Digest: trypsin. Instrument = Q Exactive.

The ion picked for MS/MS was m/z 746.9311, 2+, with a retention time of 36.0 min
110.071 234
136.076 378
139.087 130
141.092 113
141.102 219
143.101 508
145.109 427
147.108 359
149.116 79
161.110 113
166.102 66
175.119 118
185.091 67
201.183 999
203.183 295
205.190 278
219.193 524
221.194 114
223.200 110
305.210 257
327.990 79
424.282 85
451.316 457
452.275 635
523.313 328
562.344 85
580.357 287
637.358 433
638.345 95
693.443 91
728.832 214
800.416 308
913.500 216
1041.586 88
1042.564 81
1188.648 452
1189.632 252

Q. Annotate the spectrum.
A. {"451.316": "y1+ +K[iTRAQ8plex]", "580.357": "y2+ +E", "693.443": "y3+ +I", "1041.586": "y6+ +ANY", "452.275": "b1+ +[iTRAQ8plex]-F", "523.313": "b2+ +A", "637.358": "b3+ +N", "800.416": "b4+ +Y", "913.500": "b5+ +I", "1042.564": "b6+ +E", "562.344": "y2-H2O+", "424.282": "a1+", "136.076": "immonium Y", "305.210": "cleaved tag"}

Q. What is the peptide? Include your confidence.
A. [iTRAQ8plex]-FANYIEK[iTRAQ8plex]
Confidence: 0.99
Other contenders: -

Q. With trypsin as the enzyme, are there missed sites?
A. None.

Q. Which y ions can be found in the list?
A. y1, y2, y3 and y6.

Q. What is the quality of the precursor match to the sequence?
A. The calculated m/z equals 746.9346; accordingly, the error equals -4.7 ppm.